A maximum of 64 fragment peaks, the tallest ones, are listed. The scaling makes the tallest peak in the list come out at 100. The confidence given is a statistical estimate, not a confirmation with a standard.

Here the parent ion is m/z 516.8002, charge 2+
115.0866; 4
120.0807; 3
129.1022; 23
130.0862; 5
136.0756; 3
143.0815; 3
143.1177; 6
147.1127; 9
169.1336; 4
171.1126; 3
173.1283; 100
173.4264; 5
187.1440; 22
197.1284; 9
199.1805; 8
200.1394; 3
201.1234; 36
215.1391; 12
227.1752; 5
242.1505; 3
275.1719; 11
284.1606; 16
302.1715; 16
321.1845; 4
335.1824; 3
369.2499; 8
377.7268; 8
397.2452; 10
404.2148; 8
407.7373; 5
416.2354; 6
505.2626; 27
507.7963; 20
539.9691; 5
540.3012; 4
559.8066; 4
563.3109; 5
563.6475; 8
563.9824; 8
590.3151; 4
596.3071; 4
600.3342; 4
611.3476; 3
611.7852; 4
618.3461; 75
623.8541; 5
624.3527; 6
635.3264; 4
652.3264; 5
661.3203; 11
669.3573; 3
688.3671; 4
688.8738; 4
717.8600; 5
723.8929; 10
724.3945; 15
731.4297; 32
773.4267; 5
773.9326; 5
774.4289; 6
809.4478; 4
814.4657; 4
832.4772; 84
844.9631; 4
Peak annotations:
173.1283,a2+
832.4772,y8+
618.3461,y6+
201.1234,b2+
731.4297,y7+
505.2626,y5+
129.1022,y1-H2O+
187.1440,int(LT-CO)
507.7963,precursor-H2O++
302.1715,b3+
284.1606,b3-H2O+
215.1391,int(LT)
275.1719,y3+
397.2452,b4-H2O+
197.1284,int(LT-H2O)
147.1127,y1+
199.1805,int(IL-CO)
404.2148,y4+
130.0862,y1-NH3+
407.7373,y8-H2O++
227.1752,int(IL)
600.3342,y6-H2O+
814.4657,y8-H2O+
200.1394,y2-H2O+
Assignment: SLTILTEGAK (0.99)
PTMs: none
Error: -0.4 ppm
Matched intensity: 72%
Protein match: Meso-diaminopimelate D-dehydrogenase (WMQ36_19065, A0ABV1D9K9)

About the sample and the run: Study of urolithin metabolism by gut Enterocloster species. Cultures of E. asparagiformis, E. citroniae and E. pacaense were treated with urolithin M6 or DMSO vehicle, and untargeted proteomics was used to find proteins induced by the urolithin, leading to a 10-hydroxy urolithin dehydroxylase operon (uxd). Sample details: material: cell lysate; treatment: vehicle (DMSO); time: 4 h. Digestion of the proteins employed trypsin. The data come from Orbitrap Fusion.